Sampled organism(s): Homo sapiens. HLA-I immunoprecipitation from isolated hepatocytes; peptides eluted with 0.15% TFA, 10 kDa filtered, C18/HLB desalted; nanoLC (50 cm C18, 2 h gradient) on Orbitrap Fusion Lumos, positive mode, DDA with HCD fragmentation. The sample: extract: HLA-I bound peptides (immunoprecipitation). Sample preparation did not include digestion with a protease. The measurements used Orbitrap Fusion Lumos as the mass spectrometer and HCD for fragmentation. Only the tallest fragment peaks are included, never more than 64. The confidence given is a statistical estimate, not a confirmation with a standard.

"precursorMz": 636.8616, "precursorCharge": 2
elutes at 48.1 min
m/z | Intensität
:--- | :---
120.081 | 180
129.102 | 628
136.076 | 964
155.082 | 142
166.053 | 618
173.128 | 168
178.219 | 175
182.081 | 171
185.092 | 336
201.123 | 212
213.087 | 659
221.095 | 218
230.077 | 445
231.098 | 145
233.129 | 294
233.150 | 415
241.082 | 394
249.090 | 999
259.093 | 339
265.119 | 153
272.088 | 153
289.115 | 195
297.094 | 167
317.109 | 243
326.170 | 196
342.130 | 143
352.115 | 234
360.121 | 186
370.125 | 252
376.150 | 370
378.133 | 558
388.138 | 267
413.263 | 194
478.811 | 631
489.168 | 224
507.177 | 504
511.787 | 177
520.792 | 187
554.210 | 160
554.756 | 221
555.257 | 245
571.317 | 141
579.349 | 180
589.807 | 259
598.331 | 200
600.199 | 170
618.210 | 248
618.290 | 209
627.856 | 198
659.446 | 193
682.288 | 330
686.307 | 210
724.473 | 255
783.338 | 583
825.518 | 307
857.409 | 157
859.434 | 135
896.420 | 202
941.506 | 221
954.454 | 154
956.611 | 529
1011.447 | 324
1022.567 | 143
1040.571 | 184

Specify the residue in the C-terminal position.
L/I = leucine or isoleucine.

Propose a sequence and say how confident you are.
{"DGGSPSIKAKVTL": 0.99}

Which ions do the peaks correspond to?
[(230.077, "b3"), (233.150, "y2"), (289.115, "a4"), (317.109, "b4"), (478.811, "y9^2+"), (511.787, "b11-H2O^2+"), (520.792, "b11^2+"), (571.317, "b12^2+"), (579.349, "y12^2+"), (627.856, "precursor-H2O^2+"), (659.446, "y6"), (941.506, "b10"), (956.611, "y9"), (1022.567, "b11-H2O"), (1040.571, "b11")]

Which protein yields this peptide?
Mediator of RNA polymerase II transcription subunit 1 (MED1, Q15648), residues 1398 to 1410.

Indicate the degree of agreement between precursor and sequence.
Calculated m/z: 636.8615; error: +0.1 ppm.

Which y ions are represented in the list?
y2, y6, y9 and y12.

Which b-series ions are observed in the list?
b3, b4, b10, b11 and b12.